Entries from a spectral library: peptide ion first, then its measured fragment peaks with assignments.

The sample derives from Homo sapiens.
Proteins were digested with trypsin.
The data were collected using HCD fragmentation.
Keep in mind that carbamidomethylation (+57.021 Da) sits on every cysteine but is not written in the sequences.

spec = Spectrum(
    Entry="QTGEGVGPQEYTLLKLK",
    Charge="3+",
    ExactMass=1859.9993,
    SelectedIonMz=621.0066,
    mz_array=np.array([115.086,120.080,129.102,130.086,136.075,147.113,158.372,159.076,161.594,166.965,168.961,185.092,187.071,212.574,213.087,230.113,244.092,250.118,255.019,260.197,284.008,294.951,313.023,373.134,399.015,399.150,403.024,403.069,438.161,439.789,454.979,456.172,464.955,496.992,509.235,523.261,527.245,538.628,538.972,547.090,554.261,555.246,581.554,601.661,608.376,609.003,609.328,611.277,614.902,615.003,616.864,618.119,645.376,693.369,694.911,695.401,715.509,723.420,735.440,738.586,758.446,779.444,788.443,816.453,834.503,840.432,841.448,842.434,866.975,878.567,962.567,963.570,1007.617,1668.958,1856.949]),
    intensity_array=np.array([1.2,4.0,3.7,1.6,4.5,2.5,1.4,1.8,1.5,4.8,1.7,3.9,15.4,1.7,2.3,4.1,9.7,8.6,1.8,2.3,2.3,2.2,2.2,2.5,7.5,4.6,2.8,3.4,3.7,2.7,3.2,3.5,8.9,8.3,3.2,24.3,3.9,2.6,2.9,2.9,10.3,3.0,3.0,2.2,2.8,9.7,9.9,2.8,3.9,100.0,18.3,3.0,74.3,11.1,10.6,8.7,12.6,55.4,4.3,2.7,7.3,2.6,3.3,26.3,8.3,9.3,12.9,3.1,8.5,8.9,4.0,4.1,4.8,3.4,3.7]),
    ann=["","","y1-H2O","y1-NH3","imm. Y","y1","","internal TG","","","","","internal GE","","b2-NH3","b2","internal GEG","","","y2","","","","","","b4-NH3","","","","y7 2+","","b5-NH3","","","","","","","","","b6-H2O","b6-NH3","","","","","","b7-H2O","","parent-H2O 3+","y10 2+","","y11 2+","","y12 2+","","y6","y13 2+","","","","","","y15 2+","","","","","y16 2+","y7","","","y8","",""]
)
Chance of being right: 99%

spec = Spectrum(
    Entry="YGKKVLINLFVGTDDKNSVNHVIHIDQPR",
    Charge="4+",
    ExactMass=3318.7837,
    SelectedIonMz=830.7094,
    mz_array=np.array([110.072,120.081,129.103,136.077,175.120,185.166,186.125,199.181,200.140,213.161,219.150,227.104,228.135,232.063,261.159,272.173,341.221,349.190,375.206,383.205,400.232,439.748,477.285,501.331,515.259,515.331,557.817,558.332,574.865,576.355,580.354,588.864,591.317,628.345,638.392,638.904,663.334,682.348,689.434,715.369,725.831,726.777,764.396,764.734,764.907,765.403,772.428,775.677,775.939,776.438,781.753,782.436,790.197,790.440,802.525,814.780,826.203,826.456,826.705,826.957,828.951,832.443,840.099,840.433,852.480,853.144,877.805,878.487,886.467,915.492,915.821,916.564,936.192,943.986,944.490,948.517,974.535,974.876,977.556,986.212,991.215,991.553,991.872,994.516,1014.017,1023.018,1029.652,1063.553,1064.039,1072.551,1103.605,1146.082,1167.555,1172.624,1176.720,1203.129,1224.567,1260.648,1450.661,1645.780]),
    intensity_array=np.array([18.2,12.8,39.7,17.8,9.1,8.9,16.0,4.1,14.9,4.2,4.2,8.2,17.5,14.5,5.3,9.4,9.9,13.6,4.3,21.0,57.6,9.2,11.0,13.6,17.9,23.5,4.7,4.2,18.2,17.4,4.2,26.8,9.3,20.0,15.9,8.4,4.8,13.6,17.4,16.7,94.7,12.1,5.2,12.0,10.1,78.2,8.7,7.9,10.1,11.2,24.7,10.6,7.8,9.9,22.1,13.1,4.2,17.1,30.3,19.7,17.1,4.2,4.2,9.5,5.2,9.5,11.0,100.0,13.7,8.2,17.3,4.8,4.5,10.5,14.1,12.1,4.3,8.4,17.4,8.0,9.6,24.2,16.9,19.3,10.4,82.3,11.0,9.9,8.3,58.3,20.9,22.8,9.5,4.2,11.0,4.4,10.7,4.2,10.4,4.6]),
    ann=["imm. H","imm. F","","imm. Y","y1","internal VL-CO","internal GK","","internal IN-CO","internal VL","","","internal IN","","internal LF","y2","internal LIN","b3","internal NLF","y6 2+","y3","y7 2+","b4","","y4","b9 2+","y9 2+","","","b5","b10-NH3 2+","b10 2+","y15 3+","y5","b11 2+","","y17 3+","y18 3+","b6","y19 3+","","","y20 3+","y20 3+ iso1","y13 2+","y6","","","","","b21 3+","","","","b7","b22 3+","parent-H2O 4+","parent-NH3 4+","parent-NH3 4+ iso1","parent-NH3 4+ iso2","y14 2+","","y22 3+","y22 3+ iso1","b23 3+","","y23 3+","y7","y15 2+","y24 3+","y24 3+ iso1","b8","","y16 2+","y16 2+ iso1","y25 3+","","","y8","","y26 3+","y26 3+ iso1","","y17 2+","y18-H2O 2+","y18 2+","b9","y19-H2O 2+","y19-NH3 2+","y19 2+","b20 2+","y20 2+","","","b10","","","","",""]
)
Chance of being right: 99%